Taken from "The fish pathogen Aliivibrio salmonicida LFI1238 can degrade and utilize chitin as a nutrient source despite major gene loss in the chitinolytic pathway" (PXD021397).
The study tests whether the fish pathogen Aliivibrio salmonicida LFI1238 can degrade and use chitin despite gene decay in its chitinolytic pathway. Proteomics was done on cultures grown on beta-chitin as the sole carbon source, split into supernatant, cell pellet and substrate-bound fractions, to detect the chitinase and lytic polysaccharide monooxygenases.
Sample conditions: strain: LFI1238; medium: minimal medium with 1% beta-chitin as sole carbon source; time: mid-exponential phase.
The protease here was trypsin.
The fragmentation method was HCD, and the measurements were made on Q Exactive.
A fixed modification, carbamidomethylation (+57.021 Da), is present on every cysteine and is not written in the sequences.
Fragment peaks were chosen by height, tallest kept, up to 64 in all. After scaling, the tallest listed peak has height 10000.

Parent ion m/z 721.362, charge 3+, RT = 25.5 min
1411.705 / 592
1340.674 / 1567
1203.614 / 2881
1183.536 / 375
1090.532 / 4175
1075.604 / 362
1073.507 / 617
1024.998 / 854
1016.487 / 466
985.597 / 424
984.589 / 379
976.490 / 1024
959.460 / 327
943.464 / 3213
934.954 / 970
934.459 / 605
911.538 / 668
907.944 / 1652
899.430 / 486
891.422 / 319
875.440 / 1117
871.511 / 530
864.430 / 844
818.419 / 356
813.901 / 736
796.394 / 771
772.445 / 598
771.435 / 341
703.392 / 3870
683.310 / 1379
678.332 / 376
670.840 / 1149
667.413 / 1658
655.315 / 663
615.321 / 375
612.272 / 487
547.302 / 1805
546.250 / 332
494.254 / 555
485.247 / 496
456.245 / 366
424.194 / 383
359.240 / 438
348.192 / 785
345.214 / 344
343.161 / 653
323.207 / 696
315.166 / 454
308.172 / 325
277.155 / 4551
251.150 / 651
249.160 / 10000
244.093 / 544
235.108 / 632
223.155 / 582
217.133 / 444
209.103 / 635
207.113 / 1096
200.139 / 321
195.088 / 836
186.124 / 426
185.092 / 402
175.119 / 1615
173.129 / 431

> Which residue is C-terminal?
Arginine, R.

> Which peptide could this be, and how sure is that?
- IYASTTNAHINTGDGVGMAIR (high)

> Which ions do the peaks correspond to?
{"y1": 175.119, "internal YA-CO": 207.113, "internal AH": 209.103, "internal HI-CO": 223.155, "internal YA": 235.108, "a2": 249.160, "internal HI": 251.150, "b2": 277.155, "b3": 348.192, "y3": 359.240, "internal TNAH": 424.194, "y5": 547.302, "y13^2+": 670.840, "y7": 703.392, "y16^2+": 813.901, "y8": 818.419, "y17^2+": 864.430, "y9": 875.440, "y18-NH3^2+": 899.430, "y18^2+": 907.944, "y19-H2O^2+": 934.459, "y19-NH3^2+": 934.954, "y19^2+": 943.464, "b9": 959.460, "y10": 976.490, "y20-NH3^2+": 1016.487, "y20^2+": 1024.998, "y11-NH3": 1073.507, "y11": 1090.532, "y12": 1203.614, "y13": 1340.674, "y14": 1411.705}

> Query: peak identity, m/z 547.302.
m/z 547.302 is due to y5, that is, the last 5 residues (GMAIR), charge 1+.

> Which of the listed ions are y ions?
y1, y3, y5, y7, y8, y9, y10, y11, y12, y13, y14, y16, y17, y18, y19 and y20.